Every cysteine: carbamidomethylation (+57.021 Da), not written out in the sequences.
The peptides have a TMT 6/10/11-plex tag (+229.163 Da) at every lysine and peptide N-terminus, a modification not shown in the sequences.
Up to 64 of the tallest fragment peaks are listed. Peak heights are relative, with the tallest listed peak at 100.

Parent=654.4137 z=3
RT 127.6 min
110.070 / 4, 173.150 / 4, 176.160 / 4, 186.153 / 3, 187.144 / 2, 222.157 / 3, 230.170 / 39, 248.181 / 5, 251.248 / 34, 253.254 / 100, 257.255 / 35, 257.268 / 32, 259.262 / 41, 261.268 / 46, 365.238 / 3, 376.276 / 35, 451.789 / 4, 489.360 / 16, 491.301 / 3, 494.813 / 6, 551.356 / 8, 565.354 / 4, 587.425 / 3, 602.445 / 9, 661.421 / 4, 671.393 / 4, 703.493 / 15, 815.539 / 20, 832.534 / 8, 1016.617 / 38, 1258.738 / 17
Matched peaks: 376.276 -> y1 +K, 489.360 -> y2 +L, 602.445 -> y3 +L, 703.493 -> y4 +T, 832.534 -> y5 +E, 587.425 -> b1 +K, 815.539 -> b3 +LD, 451.789 -> b4^2+ +S, 1016.617 -> b5 +N, 565.354 -> b6^2+ +I, 1258.738 -> b7 +E, 671.393 -> b8-18^2+, 230.170 -> cleaved tag
Best match: KLDSNIETLLK [99%]
PTMs: only the fixed ones
Precursor mass error: +0.8 ppm
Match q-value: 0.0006

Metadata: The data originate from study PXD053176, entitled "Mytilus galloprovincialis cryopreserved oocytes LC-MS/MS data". Organism: Mytilus galloprovincialis. Conditions of this sample: material: oocytes; multiplexed conditions: seawater control, DMSO 1.5 M, ethylene glycol 1.5 M, each cryoprotectant with flash freezing or monitored slow freezing; fraction: 6. Digestion: trypsin. Data acquired on LTQ Orbitrap Elite.